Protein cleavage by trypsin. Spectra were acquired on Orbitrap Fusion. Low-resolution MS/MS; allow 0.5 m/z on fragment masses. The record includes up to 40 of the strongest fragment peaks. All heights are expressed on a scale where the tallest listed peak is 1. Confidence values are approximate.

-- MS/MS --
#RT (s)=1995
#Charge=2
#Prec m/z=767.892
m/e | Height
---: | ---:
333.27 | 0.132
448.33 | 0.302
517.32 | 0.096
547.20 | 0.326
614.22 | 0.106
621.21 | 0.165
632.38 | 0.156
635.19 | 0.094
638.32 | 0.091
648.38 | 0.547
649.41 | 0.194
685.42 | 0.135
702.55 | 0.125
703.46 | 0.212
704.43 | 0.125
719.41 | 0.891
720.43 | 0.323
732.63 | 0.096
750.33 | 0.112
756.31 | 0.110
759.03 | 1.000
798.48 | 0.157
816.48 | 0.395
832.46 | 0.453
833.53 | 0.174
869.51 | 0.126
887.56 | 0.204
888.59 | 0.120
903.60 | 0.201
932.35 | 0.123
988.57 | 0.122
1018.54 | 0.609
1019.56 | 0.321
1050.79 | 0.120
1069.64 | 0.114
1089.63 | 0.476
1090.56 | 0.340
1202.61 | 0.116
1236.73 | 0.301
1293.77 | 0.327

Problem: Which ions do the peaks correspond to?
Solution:
y3 333.27
y4 448.33
b6 517.32
y5 547.20
b7 632.38
y6 648.38
y6 13C 649.41
b8-H2O 685.42
b8 703.46
b8 13C 704.43
y7 719.41
y7 13C 720.43
y15²⁺ 732.63
p-H2O²⁺ 759.03
b9-H2O 798.48
b9 816.48
y8 832.46
y8 13C 833.53
b10-H2O 869.51
b10 887.56
b10 13C 888.59
y9 903.60
b11 988.57
y10 1018.54
y10 13C 1019.56
b12-H2O 1069.64
y11 1089.63
y11 13C 1090.56
b13 1202.61
y12 1236.73
y13 1293.77

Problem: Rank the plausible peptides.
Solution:
  AGIGFADALATVDGEK [secure]

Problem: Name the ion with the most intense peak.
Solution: At m/z 759.03: p-H2O²⁺, corresponding to the whole peptide after loss of water.